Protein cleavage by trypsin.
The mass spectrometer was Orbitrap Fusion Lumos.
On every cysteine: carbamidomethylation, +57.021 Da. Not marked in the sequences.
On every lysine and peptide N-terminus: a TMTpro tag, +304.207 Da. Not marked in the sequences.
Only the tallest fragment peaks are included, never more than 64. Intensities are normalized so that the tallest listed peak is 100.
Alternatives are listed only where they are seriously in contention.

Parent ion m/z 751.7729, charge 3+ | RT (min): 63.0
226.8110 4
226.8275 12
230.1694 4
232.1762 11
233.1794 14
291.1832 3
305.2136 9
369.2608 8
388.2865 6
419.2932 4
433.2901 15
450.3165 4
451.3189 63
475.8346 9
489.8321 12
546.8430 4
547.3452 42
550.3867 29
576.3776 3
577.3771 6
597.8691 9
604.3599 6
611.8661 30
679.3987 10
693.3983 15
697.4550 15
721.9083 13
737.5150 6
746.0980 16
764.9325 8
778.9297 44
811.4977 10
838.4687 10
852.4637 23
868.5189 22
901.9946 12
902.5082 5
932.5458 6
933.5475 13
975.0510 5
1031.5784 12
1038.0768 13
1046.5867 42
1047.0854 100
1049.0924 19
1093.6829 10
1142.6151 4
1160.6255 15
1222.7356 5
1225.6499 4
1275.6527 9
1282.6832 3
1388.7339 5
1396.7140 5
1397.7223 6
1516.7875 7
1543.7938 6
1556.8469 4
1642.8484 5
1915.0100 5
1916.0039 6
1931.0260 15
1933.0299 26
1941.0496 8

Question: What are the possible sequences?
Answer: KQIDEYGNFVK (confidence 99%)

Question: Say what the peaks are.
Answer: 451.32 -> y1; 778.93 -> b8++; 547.35 -> b4++; 611.87 -> b5++; 550.39 -> y2; 852.46 -> b9++; 868.52 -> y5; 746.10 -> precursor-NH3+++; 693.40 -> b6++; 697.46 -> y3; 433.29 -> b2++; 1160.63 -> y7; 721.91 -> b7++; 1031.58 -> y6; 901.99 -> b10++; 489.83 -> b3++; 811.50 -> y4; 1093.68 -> b4; 305.21 -> tag ion; 1275.65 -> y8; 369.26 -> b1++; 1516.79 -> y10; 737.52 -> b1; 1222.74 -> b5; 1388.73 -> y9; 1556.85 -> b8; 1142.62 -> y7-H2O

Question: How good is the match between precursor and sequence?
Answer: The mass error is -0.8 ppm, as the calculated m/z is 751.7735.

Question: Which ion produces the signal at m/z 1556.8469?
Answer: The signal at m/z 1556.8469 corresponds to b8, namely the first 8 residues (KQIDEYGN), charge 1+.

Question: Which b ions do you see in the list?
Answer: b1, b2, b3, b4, b5, b6, b7, b8, b9 and b10.